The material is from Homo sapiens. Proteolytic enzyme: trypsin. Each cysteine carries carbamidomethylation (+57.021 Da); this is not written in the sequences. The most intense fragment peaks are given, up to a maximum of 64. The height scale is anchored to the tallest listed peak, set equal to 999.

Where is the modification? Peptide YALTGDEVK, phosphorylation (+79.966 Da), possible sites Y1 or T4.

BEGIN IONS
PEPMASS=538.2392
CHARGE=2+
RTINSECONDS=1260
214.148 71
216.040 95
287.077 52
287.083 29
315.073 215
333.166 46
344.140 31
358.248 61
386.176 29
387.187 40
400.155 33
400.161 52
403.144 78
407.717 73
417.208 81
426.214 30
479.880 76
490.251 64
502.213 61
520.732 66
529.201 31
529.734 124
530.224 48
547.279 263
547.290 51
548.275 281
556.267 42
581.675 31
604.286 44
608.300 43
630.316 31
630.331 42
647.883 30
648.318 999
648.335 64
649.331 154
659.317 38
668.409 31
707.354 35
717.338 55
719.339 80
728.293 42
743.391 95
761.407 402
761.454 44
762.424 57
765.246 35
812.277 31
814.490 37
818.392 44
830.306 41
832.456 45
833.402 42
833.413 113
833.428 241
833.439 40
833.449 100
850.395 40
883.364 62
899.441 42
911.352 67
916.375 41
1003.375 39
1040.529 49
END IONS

The site of modification is Y1; the peptide is Y(+79.97)ALTGDEVK. A modification at Y1 accounts for b2 at 315.073, y6 at 648.318 and y7 at 761.407, whereas one at T4 does not.

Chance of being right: 0.99
Assignments:
  648.318 y6
  761.407 y7
  547.279 y5
  315.073 b2
  529.734 precursor-17^2
  216.040 a1
  743.391 y7-18
  403.144 int. TGDE
  407.717 y8-18^2
  911.352 b8-18
  490.251 y4
  287.077 a2
  400.161 a3
  832.456 y8
  830.306 b7
  387.187 int. LTGD
  630.316 y6-18
  812.277 b7-18
  529.201 b4